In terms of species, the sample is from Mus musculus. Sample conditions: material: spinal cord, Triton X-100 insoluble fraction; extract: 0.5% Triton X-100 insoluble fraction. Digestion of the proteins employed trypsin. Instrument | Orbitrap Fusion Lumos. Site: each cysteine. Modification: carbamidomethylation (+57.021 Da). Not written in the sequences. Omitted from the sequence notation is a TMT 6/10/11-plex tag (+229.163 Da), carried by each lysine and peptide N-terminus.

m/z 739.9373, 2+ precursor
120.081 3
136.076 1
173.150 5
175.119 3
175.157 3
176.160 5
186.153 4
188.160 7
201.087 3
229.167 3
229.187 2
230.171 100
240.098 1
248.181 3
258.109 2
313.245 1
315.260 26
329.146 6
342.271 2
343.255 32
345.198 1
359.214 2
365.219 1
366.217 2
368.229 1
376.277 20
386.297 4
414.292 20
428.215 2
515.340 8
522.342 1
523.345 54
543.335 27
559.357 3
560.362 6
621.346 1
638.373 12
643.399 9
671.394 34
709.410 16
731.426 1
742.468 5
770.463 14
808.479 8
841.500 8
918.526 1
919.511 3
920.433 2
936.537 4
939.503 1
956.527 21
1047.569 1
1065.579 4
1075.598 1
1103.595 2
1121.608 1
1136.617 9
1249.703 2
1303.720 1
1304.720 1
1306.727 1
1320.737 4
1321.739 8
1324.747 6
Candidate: IAEQVADFK 99%
Molecular formula: C62[13C]8H113N13[15N]2O19; Theoretical neutral mass: 1477.8546 Da; Precursor error: +3.7 ppm; Matched intensity: 85%; Backbone bonds with an ion: 8 of 8; Protein: Catenin alpha-3 (Ctnna3, Q65CL1); Residues: 673-681; Organism: Mus musculus; Neutral mass: 1477.860 Da
Annotated peaks: 230.17 whole tag; 523.35 y2; 671.39 b4; 343.26 b1; 543.34 b3; 315.26 a1; 956.53 b7; 376.28 y1; 414.29 b2; 709.41 y4; 770.46 b5; 638.37 y3; 1136.62 y8; 643.40 a4; 808.48 y5; 515.34 a3; 841.50 b6; 329.15 int AEQ; 742.47 a5; 936.54 y6; 1065.58 y7; 386.30 a2; 120.08 immonium F; 919.51 y6-NH3; 201.09 int AE; 1103.60 b8; 428.22 int AEQV; 258.11 int EQ; 731.43 precursor-NH3++; 1075.60 a8; 918.53 y6-H2O; 1047.57 y7-H2O; 939.50 b7-NH3; 621.35 y3-NH3; 240.10 int EQ-H2O